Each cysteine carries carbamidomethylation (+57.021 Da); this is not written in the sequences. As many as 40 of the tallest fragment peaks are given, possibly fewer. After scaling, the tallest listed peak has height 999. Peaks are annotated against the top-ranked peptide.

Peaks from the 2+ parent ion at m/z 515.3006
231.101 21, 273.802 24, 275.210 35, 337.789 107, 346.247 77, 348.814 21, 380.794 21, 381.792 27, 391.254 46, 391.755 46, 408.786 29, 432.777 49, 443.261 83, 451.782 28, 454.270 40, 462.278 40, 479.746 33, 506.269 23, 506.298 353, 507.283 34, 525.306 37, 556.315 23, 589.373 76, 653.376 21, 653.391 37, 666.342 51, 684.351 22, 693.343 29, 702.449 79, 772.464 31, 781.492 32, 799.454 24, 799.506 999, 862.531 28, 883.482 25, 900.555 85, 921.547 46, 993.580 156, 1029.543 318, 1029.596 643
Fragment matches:
275.21,y2 +KK
346.25,y3 +A
589.37,y5 +KD
702.45,y6 +L
799.51,y7 +P
900.56,y8 +T
231.10,b2 +ET
684.35,b6
883.48,b8 +AK
443.26,y4-H2O
781.49,y7-H2O
391.25,y7-H2O^2+
666.34,b6-H2O
506.30,parent-H2O^2+
1029.60,parent
454.27,internal PLKD
525.31,internal PLKDA
391.76,y7-H2O^2+ M+1
Proposed peptide: ETPLKDAKK
Est. probability: 99%
Modified residues: none; Formula: C45H80N12O15; Monoisotopic mass: 1028.5866 Da; Error: +0.0 ppm; Share of listed intensity explained: 71%; Bond coverage: 7 of 8; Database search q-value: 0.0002; From protein: Microtubule-associated protein 1B (Map1b, P14873); Organism: Mus musculus; Measured neutral mass: 1028.587 Da; Order taken from the database: K5-D6

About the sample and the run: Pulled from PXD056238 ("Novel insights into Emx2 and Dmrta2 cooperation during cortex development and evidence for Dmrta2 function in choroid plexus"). The specimen is from Mus musculus. Mouse embryonic cortex was used for RIME (endogenous immunoprecipitation and mass spectrometry) to identify interaction partners of the transcription factor Emx2. The design likely compares wild-type samples against control immunoprecipitation. Digestion protease: trypsin. Tandem mass spectra were obtained on timsTOF Pro.